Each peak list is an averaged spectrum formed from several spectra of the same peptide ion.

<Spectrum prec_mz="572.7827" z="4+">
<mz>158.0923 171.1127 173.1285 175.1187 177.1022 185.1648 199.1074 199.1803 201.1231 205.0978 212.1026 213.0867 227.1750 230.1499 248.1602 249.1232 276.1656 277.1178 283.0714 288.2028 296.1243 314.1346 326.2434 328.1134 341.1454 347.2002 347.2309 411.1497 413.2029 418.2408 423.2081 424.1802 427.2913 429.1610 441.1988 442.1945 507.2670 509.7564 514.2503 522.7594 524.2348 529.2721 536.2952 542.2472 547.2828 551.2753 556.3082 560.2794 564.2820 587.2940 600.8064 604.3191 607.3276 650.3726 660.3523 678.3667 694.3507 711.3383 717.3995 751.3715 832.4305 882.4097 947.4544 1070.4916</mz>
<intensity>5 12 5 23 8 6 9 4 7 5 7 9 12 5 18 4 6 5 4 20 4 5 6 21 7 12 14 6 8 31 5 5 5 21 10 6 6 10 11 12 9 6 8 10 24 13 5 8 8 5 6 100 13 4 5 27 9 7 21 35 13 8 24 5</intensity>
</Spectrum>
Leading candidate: ERHIAAPNETVSTMGFEAATR
Match probability: 0.99
PTMs: none
Chemical formula: C96H154N30O33S
Calculated monoisotopic mass: 2287.1015 Da
Bond coverage: 15 of 20
Protein: Beta-ketoacyl-[acyl-carrier-protein] synthase III (fabH, P0A6R0)
Position in protein: 41-61
Organism: Escherichia coli
Residues whose order the peaks leave open: E1-H3, P7-E9, S12-T13
Marked peaks: {"158.09": "y1-NH3", "175.12": "y1", "276.17": "y2", "341.15": "PNE internal", "347.20": "y3", "418.24": "y4", "423.21": "b3", "442.19": "PNET internal", "509.76": "b9++", "529.27": "y5-H2O", "536.30": "b4", "547.28": "y5", "551.28": "b10-H2O++", "560.28": "b10++", "600.81": "b11-H2O++", "607.33": "b5", "650.37": "a6", "660.35": "b6-H2O", "678.37": "b6", "694.35": "y6", "751.37": "y7", "882.41": "y8", "1070.49": "y10"}

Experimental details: Organism(s): Escherichia coli. Note that fragmentation was by HCD.